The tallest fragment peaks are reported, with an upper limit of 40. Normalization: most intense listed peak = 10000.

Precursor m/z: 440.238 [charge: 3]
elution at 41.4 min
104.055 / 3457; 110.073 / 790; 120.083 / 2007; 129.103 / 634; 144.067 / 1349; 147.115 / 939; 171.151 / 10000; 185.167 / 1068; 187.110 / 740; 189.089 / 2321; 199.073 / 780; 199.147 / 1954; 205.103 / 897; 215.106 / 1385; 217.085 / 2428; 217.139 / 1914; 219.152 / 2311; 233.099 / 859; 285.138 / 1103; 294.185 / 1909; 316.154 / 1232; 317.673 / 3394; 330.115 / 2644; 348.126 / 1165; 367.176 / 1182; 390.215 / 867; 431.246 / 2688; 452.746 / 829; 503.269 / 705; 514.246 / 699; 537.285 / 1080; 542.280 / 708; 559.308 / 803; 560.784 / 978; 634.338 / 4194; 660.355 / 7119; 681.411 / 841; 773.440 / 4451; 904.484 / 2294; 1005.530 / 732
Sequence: VVDTMITQHFK (confidence 99%)
Share of listed intensity explained: 78%
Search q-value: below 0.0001
Precursor neutral mass: 1317.692 Da
Order not shown by the fragments: none
Peak assignments: 104.055 (immonium M); 110.073 (immonium H); 120.083 (immonium F); 129.103 (y1-18); 147.115 (y1); 171.151 (a2); 187.110 (internal-VD-28); 189.089 (internal-DT-28); 199.073 (internal-DT-18); 199.147 (b2); 205.103 (internal-TM-28); 215.106 (internal-VD); 217.085 (internal-DT); 233.099 (internal-TM); 285.138 (internal-HF); 294.185 (y2); 316.154 (internal-VDT); 330.115 (internal-DTM-18); 348.126 (internal-DTM); 367.176 (internal-TQH); 431.246 (y3); 452.746 (y7(2+)); 503.269 (y8(2+)); 514.246 (internal-TQHF); 542.280 (y4-17); 559.308 (y4); 560.784 (y9(2+)); 660.355 (y5); 773.440 (y6); 904.484 (y7); 1005.530 (y8)

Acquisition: Sample details: material: bacterial cells; medium: meat simulation medium; time: exponential growth phase. The digesting enzyme was trypsin. Fragmentation: HCD; instrument: Q Exactive HF-X.